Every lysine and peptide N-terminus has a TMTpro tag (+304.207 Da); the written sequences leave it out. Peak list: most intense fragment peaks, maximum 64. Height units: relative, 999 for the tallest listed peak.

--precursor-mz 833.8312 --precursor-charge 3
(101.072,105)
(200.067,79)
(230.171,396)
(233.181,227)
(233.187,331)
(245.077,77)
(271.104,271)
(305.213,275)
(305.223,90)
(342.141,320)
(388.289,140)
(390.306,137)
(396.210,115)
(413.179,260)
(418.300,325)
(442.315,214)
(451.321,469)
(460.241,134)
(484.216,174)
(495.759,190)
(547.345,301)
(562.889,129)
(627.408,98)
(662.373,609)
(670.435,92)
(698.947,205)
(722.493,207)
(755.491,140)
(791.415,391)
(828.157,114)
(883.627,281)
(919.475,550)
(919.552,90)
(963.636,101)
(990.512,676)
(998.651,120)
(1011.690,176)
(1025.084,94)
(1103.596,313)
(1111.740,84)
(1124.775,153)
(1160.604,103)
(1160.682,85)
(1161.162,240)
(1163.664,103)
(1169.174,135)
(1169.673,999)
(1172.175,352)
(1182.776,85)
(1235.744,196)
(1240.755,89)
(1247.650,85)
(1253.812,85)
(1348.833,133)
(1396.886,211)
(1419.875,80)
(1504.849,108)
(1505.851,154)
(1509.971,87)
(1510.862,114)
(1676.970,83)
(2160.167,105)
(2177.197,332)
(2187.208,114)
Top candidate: IEDEQALGSQLQKK
Est. probability: 99%
Modified residues: only the fixed ones
Error: +7.7 ppm
Cleavages seen: 13 of 13
Species: Mus musculus
Measured neutral mass: 2498.472 Da
Order taken from the database: none
Peaks accounted for:
(101.072,105) [imm Q]
(200.067,79) [?]
(230.171,396) [?]
(233.181,227) [?]
(233.187,331) [?]
(245.077,77) [int(ED)]
(271.104,271) [?]
(305.213,275) [tag ion]
(305.223,90) [?]
(342.141,320) [?]
(388.289,140) [?]
(390.306,137) [a1]
(396.210,115) [?]
(413.179,260) [?]
(418.300,325) [b1]
(442.315,214) [y2++]
(451.321,469) [y1]
(460.241,134) [?]
(484.216,174) [?]
(495.759,190) [?]
(547.345,301) [b2]
(562.889,129) [y4++]
(627.408,98) [?]
(662.373,609) [b3]
(670.435,92) [y6++]
(698.947,205) [y7++]
(722.493,207) [?]
(755.491,140) [y8++]
(791.415,391) [b4]
(828.157,114) [prec-NH3+++]
(883.627,281) [y2]
(919.475,550) [b5]
(919.552,90) [y11++]
(963.636,101) [?]
(990.512,676) [b6]
(998.651,120) [?]
(1011.690,176) [y3]
(1025.084,94) [b13++]
(1103.596,313) [b7]
(1111.740,84) [?]
(1124.775,153) [y4]
(1160.604,103) [?]
(1160.682,85) [?]
(1161.162,240) [?]
(1163.664,103) [?]
(1169.174,135) [?]
(1169.673,999) [?]
(1172.175,352) [?]
(1182.776,85) [?]
(1235.744,196) [?]
(1240.755,89) [?]
(1247.650,85) [b9]
(1253.812,85) [?]
(1348.833,133) [?]
(1396.886,211) [y7]
(1419.875,80) [?]
(1504.849,108) [?]
(1505.851,154) [?]
(1509.971,87) [y8]
(1510.862,114) [?]
(1676.970,83) [?]
(2160.167,105) [?]
(2177.197,332) [?]
(2187.208,114) [?]

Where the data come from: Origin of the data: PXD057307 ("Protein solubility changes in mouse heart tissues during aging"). In terms of species, the sample is from Mus musculus. The study examines how protein solubility changes in mouse heart tissue with aging, profiling soluble and insoluble protein fractions. Samples from different ages were labeled with 18-plex TMT, pooled and fractionated, so each run holds all conditions. Sample details: material: heart tissue; fraction: 40. The enzyme used for digestion was trypsin. Acquisition: HCD on Q Exactive HF.